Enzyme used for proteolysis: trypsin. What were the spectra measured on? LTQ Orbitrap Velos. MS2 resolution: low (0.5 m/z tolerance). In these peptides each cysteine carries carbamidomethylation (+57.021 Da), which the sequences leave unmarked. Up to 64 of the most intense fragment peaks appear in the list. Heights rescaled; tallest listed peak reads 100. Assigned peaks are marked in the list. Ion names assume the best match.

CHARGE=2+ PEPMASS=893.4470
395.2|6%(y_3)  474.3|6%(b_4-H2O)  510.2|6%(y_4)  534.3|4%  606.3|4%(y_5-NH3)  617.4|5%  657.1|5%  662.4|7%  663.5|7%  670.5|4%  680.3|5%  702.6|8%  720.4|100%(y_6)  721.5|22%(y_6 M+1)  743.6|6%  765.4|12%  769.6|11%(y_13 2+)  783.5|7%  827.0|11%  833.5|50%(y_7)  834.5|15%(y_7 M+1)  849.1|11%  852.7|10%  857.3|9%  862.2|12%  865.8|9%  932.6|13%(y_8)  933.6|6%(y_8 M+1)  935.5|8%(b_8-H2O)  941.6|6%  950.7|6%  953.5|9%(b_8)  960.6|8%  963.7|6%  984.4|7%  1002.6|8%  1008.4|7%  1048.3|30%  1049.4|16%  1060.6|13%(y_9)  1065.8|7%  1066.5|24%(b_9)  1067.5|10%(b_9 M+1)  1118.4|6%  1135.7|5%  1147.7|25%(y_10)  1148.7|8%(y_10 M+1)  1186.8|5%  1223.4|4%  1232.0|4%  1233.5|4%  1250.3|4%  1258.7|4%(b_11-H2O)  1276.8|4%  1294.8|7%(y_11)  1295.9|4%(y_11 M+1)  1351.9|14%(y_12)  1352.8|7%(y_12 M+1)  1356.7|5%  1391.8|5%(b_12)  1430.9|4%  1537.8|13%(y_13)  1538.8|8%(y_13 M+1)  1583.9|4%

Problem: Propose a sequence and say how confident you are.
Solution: {"TM[Oxidation]WGFSQVLPIDTFK": 0.99}

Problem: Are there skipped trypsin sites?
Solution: None.

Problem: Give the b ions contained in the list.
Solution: b8, b9 and b12.

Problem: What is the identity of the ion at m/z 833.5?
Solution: The signal at m/z 833.5 is annotated y_7: the last 7 residues (LPIDTFK), charge 1+.

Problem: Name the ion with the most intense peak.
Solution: The peak at m/z 720.4 is y_6: the last 6 residues (PIDTFK), charge 1+.